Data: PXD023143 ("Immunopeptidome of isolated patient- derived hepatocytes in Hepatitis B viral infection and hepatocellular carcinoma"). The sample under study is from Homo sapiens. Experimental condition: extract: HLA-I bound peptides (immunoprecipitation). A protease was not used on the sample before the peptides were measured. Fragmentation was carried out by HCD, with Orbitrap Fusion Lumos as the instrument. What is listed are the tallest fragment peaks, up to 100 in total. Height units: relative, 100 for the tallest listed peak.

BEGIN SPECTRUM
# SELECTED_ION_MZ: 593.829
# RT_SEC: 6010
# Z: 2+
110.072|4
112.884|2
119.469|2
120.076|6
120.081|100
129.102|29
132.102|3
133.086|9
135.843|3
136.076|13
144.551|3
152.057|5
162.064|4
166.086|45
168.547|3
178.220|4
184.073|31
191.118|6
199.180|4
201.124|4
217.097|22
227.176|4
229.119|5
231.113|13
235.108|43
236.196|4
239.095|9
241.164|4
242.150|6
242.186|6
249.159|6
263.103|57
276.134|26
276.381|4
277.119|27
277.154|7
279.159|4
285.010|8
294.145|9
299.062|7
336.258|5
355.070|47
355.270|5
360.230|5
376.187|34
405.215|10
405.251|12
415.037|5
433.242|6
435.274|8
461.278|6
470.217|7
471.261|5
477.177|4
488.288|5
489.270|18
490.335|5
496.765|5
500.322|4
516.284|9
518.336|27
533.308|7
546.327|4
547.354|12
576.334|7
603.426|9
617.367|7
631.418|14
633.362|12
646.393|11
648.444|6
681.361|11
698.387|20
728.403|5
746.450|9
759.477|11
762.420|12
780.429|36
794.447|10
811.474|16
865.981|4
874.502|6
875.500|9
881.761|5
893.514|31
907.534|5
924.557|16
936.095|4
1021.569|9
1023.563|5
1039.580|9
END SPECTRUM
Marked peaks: y1 at 166.086, y2 at 294.145, y5 at 698.387, y6 at 811.474, y7 at 924.557, y8 at 1039.580, b2 at 263.103, b3 at 376.187, b4 at 489.270, b5 at 617.367, b6 at 780.429, b7 at 893.514, b8 at 1021.569, y2-H2O at 276.134, y2-NH3 at 277.119, y5-NH3 at 681.361, y6-NH3 at 794.447, y7-NH3 at 907.534, b4-H2O at 471.261, b6-H2O at 762.420, b7-H2O at 875.500, a2 at 235.108, a4 at 461.278, int(LL-CO) at 199.180, int(DL-CO) at 201.124, int(LL) at 227.176, int(DL) at 229.119, int(IQ) at 242.150, int(LK) at 242.186, int(YI-CO) at 249.159, int(YI) at 277.154, int(LLK) at 355.270, int(YIQ) at 405.215, int(LKY) at 405.251, int(LLKY) at 518.336, int(KYIQ) at 533.308, imm(F) at 120.081, imm(Y) at 136.076
Putative peptide: FDLLKYIQF (confidence 0.99)
Mods: none
Formula: C60H87N11O14
Explained intensity: 61%
Bond coverage: 8 of 8
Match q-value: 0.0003
Order not shown by the fragments: none